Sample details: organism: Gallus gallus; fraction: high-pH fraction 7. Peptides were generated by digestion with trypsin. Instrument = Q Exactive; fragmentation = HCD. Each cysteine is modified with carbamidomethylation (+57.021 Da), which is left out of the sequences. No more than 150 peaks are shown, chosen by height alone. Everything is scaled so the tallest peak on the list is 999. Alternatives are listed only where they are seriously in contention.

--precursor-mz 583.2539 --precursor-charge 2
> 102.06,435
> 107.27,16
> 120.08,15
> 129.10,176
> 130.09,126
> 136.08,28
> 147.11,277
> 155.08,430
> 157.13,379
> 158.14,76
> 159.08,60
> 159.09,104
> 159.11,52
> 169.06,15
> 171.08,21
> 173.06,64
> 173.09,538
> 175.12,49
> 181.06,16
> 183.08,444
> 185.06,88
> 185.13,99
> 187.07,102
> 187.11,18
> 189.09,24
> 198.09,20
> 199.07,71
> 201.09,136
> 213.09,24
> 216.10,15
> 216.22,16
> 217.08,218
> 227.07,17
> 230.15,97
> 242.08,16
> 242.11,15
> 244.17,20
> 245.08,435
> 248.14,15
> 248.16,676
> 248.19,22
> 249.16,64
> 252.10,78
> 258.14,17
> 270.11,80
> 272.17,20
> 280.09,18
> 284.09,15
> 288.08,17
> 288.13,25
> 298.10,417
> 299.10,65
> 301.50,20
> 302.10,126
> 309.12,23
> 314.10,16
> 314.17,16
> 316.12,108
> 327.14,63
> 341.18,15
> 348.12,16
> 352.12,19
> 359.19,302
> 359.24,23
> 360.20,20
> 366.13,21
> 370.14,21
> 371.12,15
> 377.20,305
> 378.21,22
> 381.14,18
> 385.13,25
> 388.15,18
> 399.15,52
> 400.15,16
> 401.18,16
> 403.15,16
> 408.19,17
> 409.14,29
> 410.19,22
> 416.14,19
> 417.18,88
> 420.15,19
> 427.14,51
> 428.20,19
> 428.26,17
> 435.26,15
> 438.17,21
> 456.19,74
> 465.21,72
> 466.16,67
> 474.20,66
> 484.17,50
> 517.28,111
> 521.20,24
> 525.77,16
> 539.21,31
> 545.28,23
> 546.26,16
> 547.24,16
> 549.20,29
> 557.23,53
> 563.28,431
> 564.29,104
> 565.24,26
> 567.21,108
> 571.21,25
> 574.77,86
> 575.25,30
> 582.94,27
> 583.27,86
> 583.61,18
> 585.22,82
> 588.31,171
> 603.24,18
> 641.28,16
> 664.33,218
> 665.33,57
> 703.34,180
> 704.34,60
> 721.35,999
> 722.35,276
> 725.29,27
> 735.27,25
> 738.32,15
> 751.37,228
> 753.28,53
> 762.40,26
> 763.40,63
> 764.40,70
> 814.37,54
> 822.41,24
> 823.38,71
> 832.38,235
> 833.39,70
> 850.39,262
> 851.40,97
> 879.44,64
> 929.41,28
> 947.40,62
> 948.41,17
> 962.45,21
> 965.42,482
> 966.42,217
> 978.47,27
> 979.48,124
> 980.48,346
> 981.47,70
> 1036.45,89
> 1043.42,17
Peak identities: y(1) 147.11; y(2) 248.16; y(3) 377.20; y(4) 563.28; y(5) 664.33; y(6) 721.35; y(7) 850.39; y(8) 965.42; b(2) 201.09; y(1)-H2O 129.10; y(1)-NH3 130.09; y(2)-H2O 230.15; y(3)-H2O 359.19; y(4)-NH3 546.26; y(6)-H2O 703.34; y(7)-H2O 832.38; b(2)-H2O 183.08; b(3)-H2O 298.10; b(4)-H2O 427.14; b(5)-H2O 484.17; b(6)-H2O 585.22; a(1) 102.06; a(2) 173.09; int GT 159.08; int AD 187.07; int DE-CO 217.08; int DE-H2O 227.07; int DE 245.08; int DEG-H2O 284.09; int TW 288.13; int DEG 302.10; int DEGT 403.15; int TWE 417.18; W immonium 159.09; y(2) iso1 249.16; b(3)-H2O iso1 299.10; y(3)-H2O iso1 360.20; y(3) iso1 378.21; y(4) iso1 564.29; y(5) iso1 665.33; y(6)-H2O iso1 704.34; y(6) iso1 722.35; y(7)-H2O iso1 833.39; y(7) iso1 851.40; y(8) iso1 966.42
Possible peptides:
#1 EADEGTWETK [99%]
Modifications: none
Theoretical neutral mass: 1164.4935 Da
Precursor mass error: -0.2 ppm
Matched intensity: 64%
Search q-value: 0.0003
Taxon: Gallus gallus
Precursor neutral mass: 1164.493 Da
Stretches of unproven order: E1-A2